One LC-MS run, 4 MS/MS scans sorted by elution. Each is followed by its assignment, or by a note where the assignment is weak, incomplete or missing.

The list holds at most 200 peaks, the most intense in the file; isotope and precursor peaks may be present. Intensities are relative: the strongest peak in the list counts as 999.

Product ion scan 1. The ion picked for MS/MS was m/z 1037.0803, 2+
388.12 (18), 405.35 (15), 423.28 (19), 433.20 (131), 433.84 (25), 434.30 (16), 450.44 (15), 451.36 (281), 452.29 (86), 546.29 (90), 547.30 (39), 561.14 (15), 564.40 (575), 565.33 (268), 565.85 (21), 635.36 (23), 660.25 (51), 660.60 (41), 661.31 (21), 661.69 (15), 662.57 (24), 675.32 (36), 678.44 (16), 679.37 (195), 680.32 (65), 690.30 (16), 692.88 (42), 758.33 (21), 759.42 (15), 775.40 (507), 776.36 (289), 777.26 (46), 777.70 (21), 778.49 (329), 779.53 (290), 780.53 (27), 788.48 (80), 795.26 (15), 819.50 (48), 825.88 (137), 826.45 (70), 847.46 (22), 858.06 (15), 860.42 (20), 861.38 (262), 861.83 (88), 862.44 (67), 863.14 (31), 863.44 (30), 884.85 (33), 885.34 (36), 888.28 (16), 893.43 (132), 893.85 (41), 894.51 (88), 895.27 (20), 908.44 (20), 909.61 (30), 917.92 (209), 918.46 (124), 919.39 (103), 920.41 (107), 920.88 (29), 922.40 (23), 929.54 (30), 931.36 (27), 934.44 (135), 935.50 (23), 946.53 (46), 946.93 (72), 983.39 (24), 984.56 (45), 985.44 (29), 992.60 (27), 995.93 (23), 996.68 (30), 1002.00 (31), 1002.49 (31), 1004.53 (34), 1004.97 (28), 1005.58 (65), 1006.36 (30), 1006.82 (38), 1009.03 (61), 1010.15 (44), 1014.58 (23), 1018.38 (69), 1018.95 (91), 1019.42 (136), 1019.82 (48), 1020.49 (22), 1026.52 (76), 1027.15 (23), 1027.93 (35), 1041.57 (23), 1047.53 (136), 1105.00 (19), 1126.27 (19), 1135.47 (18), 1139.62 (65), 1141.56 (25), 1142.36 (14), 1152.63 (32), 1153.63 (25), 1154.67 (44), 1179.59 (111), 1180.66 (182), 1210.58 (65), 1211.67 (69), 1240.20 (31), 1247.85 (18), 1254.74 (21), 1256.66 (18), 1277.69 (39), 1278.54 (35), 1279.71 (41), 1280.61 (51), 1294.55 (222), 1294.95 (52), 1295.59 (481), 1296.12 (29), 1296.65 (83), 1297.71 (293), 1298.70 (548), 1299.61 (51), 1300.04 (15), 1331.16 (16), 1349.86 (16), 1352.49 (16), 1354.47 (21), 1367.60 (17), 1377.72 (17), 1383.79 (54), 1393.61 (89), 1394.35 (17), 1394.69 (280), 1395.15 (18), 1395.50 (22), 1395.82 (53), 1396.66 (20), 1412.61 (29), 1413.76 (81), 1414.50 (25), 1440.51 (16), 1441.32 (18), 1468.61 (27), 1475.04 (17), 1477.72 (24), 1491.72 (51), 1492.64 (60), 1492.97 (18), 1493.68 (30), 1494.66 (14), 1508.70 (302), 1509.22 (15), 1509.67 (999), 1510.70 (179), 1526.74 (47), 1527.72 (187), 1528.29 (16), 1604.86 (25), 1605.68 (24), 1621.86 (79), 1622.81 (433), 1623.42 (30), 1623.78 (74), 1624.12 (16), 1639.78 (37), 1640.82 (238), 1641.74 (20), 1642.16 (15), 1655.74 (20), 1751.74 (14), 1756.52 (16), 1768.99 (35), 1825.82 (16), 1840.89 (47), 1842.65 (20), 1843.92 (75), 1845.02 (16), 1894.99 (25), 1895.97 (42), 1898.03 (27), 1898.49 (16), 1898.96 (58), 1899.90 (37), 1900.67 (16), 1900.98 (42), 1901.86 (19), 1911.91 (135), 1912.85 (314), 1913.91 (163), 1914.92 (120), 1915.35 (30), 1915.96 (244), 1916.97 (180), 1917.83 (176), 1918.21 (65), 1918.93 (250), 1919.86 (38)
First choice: [+304.2071]-QLNDSGLFDVDIK[+304.2071] via the M+1 peak
Est. probability: 99%
Modified residues: a TMTpro tag on the N-terminus and a TMTpro tag on K13 | Molecular formula: C80[13C]14H152N18[15N]4O29 | Matched intensity: 33%
Annotation: b1 433.20 | y1 451.36 | y1+i 452.29 | b2 546.29 | y2 564.40 | y2+i 565.33 | y3 679.37 | y3+i 680.32 | b4-NH3 758.33 | b4 775.40 | b4+i 776.36 | y4 778.49 | b5 862.44 | y5 893.43 | a7 1004.53 | b7-H2O 1014.58 | b8 1179.59 | y8 1210.58 | b9-NH3 1277.69 | b9-NH3+i 1278.54 | y9-H2O 1279.71 | b9 1294.55 | y9 1297.71 | b10 1393.61 | y10-H2O 1394.69 | b11-NH3 1491.72 | b11 1508.70 | y11 1526.74 | b12-NH3 1604.86 | b12-NH3+i 1605.68 | y12-NH3 1622.81 | y12 1639.78

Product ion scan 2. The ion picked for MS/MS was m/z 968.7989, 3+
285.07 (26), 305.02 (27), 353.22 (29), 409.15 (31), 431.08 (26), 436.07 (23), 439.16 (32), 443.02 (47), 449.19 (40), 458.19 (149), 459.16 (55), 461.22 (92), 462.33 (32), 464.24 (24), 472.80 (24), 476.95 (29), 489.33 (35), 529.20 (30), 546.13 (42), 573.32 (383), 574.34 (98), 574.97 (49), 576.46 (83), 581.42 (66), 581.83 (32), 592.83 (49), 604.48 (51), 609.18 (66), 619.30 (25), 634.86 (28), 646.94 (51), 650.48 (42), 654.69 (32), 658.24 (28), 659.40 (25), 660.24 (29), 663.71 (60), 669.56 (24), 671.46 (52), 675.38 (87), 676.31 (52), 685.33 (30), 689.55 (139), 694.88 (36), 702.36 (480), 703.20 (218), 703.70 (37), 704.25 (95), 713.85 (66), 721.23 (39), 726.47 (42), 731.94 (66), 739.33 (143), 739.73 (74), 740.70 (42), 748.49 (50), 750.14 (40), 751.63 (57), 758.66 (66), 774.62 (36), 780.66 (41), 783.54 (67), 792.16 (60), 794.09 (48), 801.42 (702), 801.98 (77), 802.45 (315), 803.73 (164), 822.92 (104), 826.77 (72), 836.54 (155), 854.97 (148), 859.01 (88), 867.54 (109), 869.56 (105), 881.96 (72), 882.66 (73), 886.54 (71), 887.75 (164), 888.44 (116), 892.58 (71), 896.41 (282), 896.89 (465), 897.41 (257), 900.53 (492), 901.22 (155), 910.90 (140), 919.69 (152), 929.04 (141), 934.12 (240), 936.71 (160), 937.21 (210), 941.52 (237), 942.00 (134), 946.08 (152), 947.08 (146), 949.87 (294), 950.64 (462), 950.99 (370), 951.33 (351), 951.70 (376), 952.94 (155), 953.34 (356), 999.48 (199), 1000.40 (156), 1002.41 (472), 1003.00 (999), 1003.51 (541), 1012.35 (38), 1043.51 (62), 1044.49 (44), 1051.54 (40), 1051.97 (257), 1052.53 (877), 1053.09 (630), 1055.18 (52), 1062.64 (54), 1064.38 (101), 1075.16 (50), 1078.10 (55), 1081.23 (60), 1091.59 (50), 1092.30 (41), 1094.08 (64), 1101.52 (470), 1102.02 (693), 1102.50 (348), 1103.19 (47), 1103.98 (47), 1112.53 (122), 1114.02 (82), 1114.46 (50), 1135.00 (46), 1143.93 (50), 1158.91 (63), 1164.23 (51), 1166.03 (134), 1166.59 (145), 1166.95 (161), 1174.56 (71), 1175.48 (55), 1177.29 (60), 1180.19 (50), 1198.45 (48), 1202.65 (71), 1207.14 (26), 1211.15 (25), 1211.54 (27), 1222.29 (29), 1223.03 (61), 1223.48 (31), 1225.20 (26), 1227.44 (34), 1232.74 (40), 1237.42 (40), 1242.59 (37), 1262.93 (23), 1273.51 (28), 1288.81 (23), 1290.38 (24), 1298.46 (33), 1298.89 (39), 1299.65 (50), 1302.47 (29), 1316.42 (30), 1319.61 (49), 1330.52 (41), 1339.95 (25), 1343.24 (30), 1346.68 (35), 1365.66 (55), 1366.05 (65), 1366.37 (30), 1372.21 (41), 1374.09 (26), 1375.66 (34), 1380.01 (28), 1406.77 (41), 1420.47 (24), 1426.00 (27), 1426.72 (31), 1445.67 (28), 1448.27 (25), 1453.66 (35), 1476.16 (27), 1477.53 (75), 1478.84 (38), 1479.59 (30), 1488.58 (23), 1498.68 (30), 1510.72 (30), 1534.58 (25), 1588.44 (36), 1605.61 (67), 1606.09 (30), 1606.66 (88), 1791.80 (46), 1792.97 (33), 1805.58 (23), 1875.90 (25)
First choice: [+304.2071]-DALAGEDDAEDAQWLVVVEDPDAR via the M+1 peak
Est. probability: 75%
Also possible: [+304.2071]-DALAGEDDAEDAQ[+0.9840]WLVVVEDPDAR (confidence 10%)
Annotation for the first candidate: y4 458.19 | y4+i 459.16 | y5 573.32 | y5+i 574.34 | a3 576.46 | b3 604.48 | b4 675.38 | y6 702.36 | y6+i 703.20 | b12(2+) 739.33 | y7 801.42 | b13(2+) 803.73 | b14(2+) 896.89 | y8 900.53 | b15(2+) 953.34 | y9 999.48 | y9+i 1000.40 | b16(2+) 1002.41 | b17(2+) 1051.97 | b8 1091.59 | b18(2+) 1102.02 | y10 1112.53 | b19(2+) 1166.03 | b11 1406.77 | y12 1426.72 | b14 1791.80 | b14+i 1792.97

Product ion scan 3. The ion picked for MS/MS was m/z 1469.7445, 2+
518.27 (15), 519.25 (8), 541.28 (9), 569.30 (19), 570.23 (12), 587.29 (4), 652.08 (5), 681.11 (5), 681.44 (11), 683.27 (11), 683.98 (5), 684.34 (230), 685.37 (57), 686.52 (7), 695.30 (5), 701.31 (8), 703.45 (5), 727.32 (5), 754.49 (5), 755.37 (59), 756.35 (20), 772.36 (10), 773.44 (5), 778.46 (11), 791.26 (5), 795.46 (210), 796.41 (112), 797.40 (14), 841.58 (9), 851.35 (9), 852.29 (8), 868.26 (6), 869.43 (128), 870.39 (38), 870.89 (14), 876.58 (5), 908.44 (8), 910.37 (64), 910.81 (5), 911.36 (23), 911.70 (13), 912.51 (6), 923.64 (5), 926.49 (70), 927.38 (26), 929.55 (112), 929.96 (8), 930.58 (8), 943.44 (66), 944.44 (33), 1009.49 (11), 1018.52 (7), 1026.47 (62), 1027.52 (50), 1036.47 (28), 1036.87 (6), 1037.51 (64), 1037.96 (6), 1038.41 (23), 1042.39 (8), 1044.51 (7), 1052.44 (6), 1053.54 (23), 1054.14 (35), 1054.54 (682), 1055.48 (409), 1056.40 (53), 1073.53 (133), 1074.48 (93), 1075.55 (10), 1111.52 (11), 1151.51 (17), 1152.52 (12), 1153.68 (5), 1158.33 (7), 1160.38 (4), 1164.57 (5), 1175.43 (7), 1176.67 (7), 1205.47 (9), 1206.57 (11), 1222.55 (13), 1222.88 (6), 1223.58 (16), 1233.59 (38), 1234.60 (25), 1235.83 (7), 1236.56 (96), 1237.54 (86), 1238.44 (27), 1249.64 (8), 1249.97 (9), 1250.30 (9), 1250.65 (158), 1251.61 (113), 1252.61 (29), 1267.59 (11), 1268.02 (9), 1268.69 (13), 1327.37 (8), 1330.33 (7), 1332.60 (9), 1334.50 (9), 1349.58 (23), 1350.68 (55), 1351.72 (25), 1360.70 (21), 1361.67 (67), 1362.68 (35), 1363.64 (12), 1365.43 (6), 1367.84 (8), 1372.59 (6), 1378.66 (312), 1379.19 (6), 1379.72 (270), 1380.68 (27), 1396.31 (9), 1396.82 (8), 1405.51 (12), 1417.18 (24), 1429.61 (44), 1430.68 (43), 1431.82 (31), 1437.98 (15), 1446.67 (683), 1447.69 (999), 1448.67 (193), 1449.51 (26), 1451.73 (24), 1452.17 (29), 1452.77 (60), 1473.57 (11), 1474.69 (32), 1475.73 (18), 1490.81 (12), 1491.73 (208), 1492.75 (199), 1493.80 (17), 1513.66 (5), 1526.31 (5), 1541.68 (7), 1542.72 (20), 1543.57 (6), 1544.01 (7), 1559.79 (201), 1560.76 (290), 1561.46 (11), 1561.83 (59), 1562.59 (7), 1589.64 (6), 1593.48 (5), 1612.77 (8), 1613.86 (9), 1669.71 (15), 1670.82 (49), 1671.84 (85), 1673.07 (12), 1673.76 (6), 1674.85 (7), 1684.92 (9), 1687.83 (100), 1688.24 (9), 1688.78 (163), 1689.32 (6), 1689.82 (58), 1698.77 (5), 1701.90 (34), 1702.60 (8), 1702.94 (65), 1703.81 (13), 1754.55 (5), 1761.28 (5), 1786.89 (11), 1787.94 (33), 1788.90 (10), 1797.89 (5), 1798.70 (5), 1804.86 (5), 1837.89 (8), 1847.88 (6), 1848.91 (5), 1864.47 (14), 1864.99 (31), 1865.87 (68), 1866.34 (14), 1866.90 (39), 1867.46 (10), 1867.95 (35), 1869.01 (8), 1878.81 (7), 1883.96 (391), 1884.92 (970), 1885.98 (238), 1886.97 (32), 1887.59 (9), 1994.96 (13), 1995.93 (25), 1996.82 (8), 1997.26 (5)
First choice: [+304.2071]-TYDANGQPVQLPLYYDNYFVPR via the M+1 peak
Est. probability: 85%
Also possible: [+304.2071]-TYDANGQPVQLPLYYDN[+0.9840]YFVPR (confidence 5%); [+304.2071]-TYDANGQPVQ[+0.9840]LPLYYDNYFVPR (confidence 5%)
Modified residues: a TMTpro tag on the N-terminus | Molecular formula: C131[13C]7H198N30[15N]2O39 | Matched intensity: 54%
Annotation for the first candidate: b3 684.34 | b3+i 685.37 | b4 755.37 | b4+i 756.35 | y6 795.46 | y6+i 796.41 | b5 869.43 | b5+i 870.39 | y7 910.37 | b6 926.49 | b6+i 927.38 | a7 1026.47 | b7-H2O 1036.47 | b7-NH3 1037.51 | b7 1054.54 | b7+i 1055.48 | y8 1073.53 | y8+i 1074.48 | b9-NH3 1233.59 | b9-NH3+i 1234.60 | y9 1236.56 | y9+i 1237.54 | b9 1250.65 | b9+i 1251.61 | y10 1349.58 | a10 1350.68 | b10-H2O 1360.70 | b10-NH3 1361.67 | b10-NH3+i 1362.68 | b10 1378.66 | y11-NH3 1429.61 | y11-NH3+i 1430.68 | y11 1446.67 | b11-NH3 1474.69 | b11-NH3+i 1475.73 | b11 1491.73 | b11+i 1492.75 | y12-NH3 1542.72 | y12-NH3+i 1543.57 | y12 1559.79 | a12 1560.76 | y13-NH3 1670.82 | y13 1687.83 | b13 1701.90 | b14 1864.99 | y15-H2O 1865.87 | y15 1883.96

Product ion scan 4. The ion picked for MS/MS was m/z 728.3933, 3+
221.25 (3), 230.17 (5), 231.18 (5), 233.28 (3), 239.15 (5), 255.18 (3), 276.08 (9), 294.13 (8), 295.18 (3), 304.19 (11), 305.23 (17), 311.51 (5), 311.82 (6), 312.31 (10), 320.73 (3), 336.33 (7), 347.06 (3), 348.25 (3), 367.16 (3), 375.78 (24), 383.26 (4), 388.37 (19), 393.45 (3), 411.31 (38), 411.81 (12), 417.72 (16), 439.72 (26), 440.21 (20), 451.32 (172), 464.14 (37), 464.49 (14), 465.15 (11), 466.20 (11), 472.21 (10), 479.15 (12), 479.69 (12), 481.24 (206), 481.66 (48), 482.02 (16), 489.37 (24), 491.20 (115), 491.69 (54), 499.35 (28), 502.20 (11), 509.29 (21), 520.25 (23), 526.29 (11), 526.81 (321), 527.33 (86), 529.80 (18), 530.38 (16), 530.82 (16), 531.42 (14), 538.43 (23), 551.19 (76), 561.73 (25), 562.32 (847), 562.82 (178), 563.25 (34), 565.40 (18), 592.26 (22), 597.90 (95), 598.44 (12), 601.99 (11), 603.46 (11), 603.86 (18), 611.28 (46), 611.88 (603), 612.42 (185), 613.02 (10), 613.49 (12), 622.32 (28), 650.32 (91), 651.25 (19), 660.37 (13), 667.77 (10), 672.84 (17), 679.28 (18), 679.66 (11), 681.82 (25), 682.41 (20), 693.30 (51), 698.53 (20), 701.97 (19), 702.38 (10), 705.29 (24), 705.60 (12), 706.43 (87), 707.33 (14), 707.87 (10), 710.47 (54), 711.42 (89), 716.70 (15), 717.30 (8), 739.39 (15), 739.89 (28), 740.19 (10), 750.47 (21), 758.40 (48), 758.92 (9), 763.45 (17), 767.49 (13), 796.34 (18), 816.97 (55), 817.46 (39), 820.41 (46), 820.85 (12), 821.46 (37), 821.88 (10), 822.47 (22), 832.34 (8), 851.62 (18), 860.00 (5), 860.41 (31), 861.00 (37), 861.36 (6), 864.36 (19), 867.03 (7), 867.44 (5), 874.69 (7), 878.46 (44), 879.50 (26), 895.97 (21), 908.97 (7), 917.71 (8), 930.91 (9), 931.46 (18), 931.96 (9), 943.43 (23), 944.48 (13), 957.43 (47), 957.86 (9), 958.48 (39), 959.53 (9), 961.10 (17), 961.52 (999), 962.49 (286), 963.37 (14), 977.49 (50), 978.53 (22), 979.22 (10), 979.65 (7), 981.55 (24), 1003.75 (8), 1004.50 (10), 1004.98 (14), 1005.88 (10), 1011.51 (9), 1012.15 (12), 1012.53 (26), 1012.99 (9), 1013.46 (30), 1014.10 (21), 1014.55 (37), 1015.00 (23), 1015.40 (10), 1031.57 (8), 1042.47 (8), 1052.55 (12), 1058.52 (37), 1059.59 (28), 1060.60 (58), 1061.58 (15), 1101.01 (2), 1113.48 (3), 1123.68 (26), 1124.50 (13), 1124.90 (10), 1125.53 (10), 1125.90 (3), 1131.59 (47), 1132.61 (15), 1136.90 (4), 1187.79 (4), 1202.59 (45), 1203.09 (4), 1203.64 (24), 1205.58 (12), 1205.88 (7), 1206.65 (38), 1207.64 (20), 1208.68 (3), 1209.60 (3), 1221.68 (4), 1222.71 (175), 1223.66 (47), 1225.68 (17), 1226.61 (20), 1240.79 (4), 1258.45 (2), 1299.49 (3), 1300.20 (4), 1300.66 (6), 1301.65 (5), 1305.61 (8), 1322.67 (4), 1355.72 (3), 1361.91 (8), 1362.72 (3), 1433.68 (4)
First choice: unknown

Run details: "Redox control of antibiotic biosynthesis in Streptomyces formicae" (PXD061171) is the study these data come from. This one is from Streptomyces formicae. Experimental condition: material: whole-cell biomass; medium: SFM agar; time: 5 days growth. Proteins were proteolysed with trypsin. Instrument = Orbitrap Eclipse; fragmentation = CID. Fragments were measured at unit resolution, so match them within 0.5 m/z.